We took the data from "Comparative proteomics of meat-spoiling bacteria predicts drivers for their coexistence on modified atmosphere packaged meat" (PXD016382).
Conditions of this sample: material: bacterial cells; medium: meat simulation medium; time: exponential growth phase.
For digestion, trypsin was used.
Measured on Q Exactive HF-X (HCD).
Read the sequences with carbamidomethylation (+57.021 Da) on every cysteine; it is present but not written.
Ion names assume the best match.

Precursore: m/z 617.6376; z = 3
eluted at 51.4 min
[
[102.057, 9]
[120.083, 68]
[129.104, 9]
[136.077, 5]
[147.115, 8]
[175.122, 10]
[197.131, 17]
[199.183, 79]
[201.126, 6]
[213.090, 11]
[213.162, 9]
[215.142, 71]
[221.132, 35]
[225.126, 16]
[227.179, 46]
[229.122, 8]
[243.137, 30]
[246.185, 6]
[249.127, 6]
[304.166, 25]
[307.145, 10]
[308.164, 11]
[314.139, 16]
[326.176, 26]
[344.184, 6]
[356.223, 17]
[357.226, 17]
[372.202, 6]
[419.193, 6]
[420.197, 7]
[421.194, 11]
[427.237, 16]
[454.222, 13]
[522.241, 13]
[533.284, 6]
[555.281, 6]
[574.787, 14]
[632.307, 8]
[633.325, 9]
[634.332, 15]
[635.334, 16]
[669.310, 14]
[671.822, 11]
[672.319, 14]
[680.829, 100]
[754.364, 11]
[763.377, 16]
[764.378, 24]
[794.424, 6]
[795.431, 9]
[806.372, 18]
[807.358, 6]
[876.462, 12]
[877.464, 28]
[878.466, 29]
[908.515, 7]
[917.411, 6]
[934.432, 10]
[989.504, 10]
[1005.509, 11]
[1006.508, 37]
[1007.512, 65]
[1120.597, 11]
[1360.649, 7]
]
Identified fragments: a1 102.057 | imm(F) 120.083 | y1-H2O 129.104 | y1 147.115 | a2 215.142 | b2-H2O 225.126 | b2 243.137 | y2 307.145 | int(PDT) 314.139 | b3-H2O 326.176 | b3 344.184 | y3 421.194 | y4 522.241 | int(PDTIQ) 555.281 | y9^2+ 574.787 | y10^2+ 632.307 | y5 669.310 | y11-H2O^2+ 671.822 | y11-NH3^2+ 672.319 | y11^2+ 680.829 | y12^2+ 754.364 | y6 806.372 | y7-NH3 917.411 | y7 934.432 | y11 1360.649
Call: ELTFPDTIQHFTNCK
Posterior probability: 0.99
Modifications: only the fixed ones | Theoretical neutral mass: 1849.8669 Da | Taxon: Carnobacterium divergens | Observed mass: 1849.891 Da | Residues whose order the peaks leave open: E1-L2, T7-I8